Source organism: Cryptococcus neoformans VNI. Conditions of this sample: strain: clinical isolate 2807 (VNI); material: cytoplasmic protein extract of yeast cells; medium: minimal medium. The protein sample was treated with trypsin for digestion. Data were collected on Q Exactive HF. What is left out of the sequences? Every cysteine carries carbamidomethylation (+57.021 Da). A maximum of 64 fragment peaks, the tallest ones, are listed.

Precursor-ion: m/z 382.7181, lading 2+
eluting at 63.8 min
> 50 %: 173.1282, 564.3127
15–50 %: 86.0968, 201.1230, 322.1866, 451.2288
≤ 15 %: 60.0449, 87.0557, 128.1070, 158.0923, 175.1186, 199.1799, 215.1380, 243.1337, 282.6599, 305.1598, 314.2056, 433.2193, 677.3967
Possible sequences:
- ISSKSSR (0.55)
Fragment assignments: 173.1282 is a(2), 564.3127 is y(5), 86.0968 is L/I immonium, 201.1230 is b(2), 175.1186 is y(1), 60.0449 is S immonium, 282.6599 is y(5) 2+, 158.0923 is y(1)-NH3